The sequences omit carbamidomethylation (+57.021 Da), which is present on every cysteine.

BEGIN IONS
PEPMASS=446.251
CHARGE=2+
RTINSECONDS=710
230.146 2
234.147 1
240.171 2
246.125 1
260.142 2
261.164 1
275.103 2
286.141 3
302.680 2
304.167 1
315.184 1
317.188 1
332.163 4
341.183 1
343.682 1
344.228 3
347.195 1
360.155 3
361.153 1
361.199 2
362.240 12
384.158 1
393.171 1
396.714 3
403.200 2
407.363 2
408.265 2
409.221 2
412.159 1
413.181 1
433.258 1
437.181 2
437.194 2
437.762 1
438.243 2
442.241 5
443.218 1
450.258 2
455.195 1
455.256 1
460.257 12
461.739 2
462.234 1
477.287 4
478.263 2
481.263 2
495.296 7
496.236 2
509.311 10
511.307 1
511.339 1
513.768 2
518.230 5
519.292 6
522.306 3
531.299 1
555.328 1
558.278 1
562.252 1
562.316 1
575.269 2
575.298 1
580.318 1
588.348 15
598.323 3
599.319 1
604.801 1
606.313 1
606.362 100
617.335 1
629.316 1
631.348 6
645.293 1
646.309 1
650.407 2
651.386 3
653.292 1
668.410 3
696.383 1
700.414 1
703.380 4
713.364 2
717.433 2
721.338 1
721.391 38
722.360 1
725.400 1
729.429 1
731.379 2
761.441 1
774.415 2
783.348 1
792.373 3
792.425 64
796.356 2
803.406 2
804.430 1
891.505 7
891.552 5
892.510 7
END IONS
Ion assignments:
362.240	y3
509.311	y4
606.362	y5
721.391	y6
361.199	y6++
792.425	y7
396.714	y7++
286.141	b3
344.228	y3-H2O
588.348	y5-H2O
703.380	y6-H2O
774.415	y7-H2O
332.163	int PFS
360.155	int DPF
460.257	int PFSK
Best candidate: VADPFSKK
Posterior probability: 98%
Other candidates: none in contention
Mods: none
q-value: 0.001
Measured neutral mass: 890.487 Da

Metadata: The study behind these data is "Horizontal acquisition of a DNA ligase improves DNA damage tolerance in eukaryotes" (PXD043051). The origin of the sample is Adineta vaga. The digesting enzyme was trypsin. The mass spectrometer was timsTOF Pro.